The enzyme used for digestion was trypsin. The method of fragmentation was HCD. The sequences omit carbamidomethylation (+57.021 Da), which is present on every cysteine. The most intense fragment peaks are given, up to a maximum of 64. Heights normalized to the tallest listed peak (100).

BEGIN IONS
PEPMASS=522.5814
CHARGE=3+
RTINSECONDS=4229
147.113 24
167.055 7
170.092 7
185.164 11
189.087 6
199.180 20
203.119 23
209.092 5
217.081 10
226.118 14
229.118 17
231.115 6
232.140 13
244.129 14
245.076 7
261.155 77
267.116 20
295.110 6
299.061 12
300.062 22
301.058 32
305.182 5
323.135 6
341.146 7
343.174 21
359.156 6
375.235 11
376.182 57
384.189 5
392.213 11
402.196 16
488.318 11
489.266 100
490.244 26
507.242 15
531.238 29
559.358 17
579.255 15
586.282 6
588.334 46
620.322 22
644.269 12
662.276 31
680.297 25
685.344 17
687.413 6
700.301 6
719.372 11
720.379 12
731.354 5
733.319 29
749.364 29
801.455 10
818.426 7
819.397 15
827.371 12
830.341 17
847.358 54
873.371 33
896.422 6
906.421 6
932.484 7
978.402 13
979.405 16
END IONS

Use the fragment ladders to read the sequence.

With m/z 522.5814 and charge 3+, the precursor has a neutral mass of 1564.722 Da.

The y series is read from the C-terminus and starts from water plus a proton (19.018):
y1 147.113: +128.095 = K
y2 261.155: +114.042 = N
y3 376.182: +115.027 = D
y4 489.266: +113.084 = L/I
y5 588.334: +99.068 = V
y6 719.372: +131.038 = M
How far from the last y ion to MH+? 846.36 = a gap (residues unknown)

From the N-terminus, the b series, with one proton (1.007) as its origin:
b ion 402.196: +401.189 = a gap (residues unknown)
b ion 531.238: +129.042 = E
b ion 662.276: +131.038 = M
b ion 733.319: +71.043 = A
b ion 847.358: +114.039 = N
b ion 978.402: +131.044 = M

These steps get as far as (401.189 Da)EMANMVLDNK, leaving the gaps open. L stands for leucine or isoleucine, which have the same mass.

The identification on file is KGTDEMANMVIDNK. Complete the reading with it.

401.189 Da is KGTD, whose residues add up to 401.191.
The whole peptide comes to 1564.723 Da, against 1564.722 measured.

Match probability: 99%
Fragment ions:
- 147.11: y1
- 189.09: TD-CO internal
- 203.12: MV-CO internal
- 217.08: TD internal
- 229.12: ID internal
- 231.12: MV internal
- 244.13: y2-NH3
- 261.16: y2
- 323.14: b6-NH3++
- 359.16: y3-NH3
- 376.18: y3
- 384.19: b4-H2O
- 402.20: b4
- 489.27: y4
- 531.24: b5
- 588.33: y5
- 644.27: b6-H2O
- 662.28: b6
- 719.37: y6
- 733.32: b7
- 830.34: b8-NH3
- 847.36: b8
- 978.40: b9
- 979.41: b9 M+1
Apparently also in the isolation window: DENQALSLR, 2+, precursor 523.27. Ions: b2 245.08, y3 375.24, y4 488.32, y5 559.36, y6 687.41, y7 801.46